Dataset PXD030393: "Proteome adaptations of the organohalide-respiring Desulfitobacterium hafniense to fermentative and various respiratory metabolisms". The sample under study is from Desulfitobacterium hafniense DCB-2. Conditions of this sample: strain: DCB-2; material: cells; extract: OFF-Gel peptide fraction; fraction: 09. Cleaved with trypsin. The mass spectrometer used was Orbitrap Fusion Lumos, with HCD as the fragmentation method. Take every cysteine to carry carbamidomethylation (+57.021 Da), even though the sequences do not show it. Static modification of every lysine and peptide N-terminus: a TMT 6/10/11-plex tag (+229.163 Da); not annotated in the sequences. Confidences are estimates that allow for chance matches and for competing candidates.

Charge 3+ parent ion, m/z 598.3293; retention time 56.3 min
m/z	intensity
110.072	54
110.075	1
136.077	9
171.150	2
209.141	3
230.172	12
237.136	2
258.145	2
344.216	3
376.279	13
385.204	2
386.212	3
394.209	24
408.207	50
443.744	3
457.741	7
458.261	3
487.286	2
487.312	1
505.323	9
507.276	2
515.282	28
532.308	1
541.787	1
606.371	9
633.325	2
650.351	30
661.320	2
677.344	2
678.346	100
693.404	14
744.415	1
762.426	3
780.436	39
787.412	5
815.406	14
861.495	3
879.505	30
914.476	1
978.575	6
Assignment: NNGYHVVSSTEK - 99%
Chemical formula: C72[13C]8H127N19[15N]2O25
Monoisotopic mass: 1791.9521 Da
Error: +7.8 ppm
Share of listed intensity explained: 91%
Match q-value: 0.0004
Species: Desulfitobacterium hafniense
Measured neutral mass: 1791.966 Da
Ions assigned: immonium H = 110.07 | immonium Y = 136.08 | int(HV-CO) = 209.14 | tag ion = 230.17 | int(HV) = 237.14 | b1 = 344.22 | y1 = 376.28 | b5²⁺ = 408.21 | b6²⁺ = 457.74 | b2 = 458.26 | a3 = 487.29 | y2-H2O = 487.31 | y2 = 505.32 | b7²⁺ = 507.28 | b3 = 515.28 | b8-H2O²⁺ = 541.79 | y3 = 606.37 | a4 = 650.35 | b4-NH3 = 661.32 | b4 = 678.35 | y4 = 693.40 | y5-H2O = 762.43 | y5 = 780.44 | a5 = 787.41 | b5 = 815.41 | y6-H2O = 861.50 | y6 = 879.51 | b6 = 914.48 | y7 = 978.58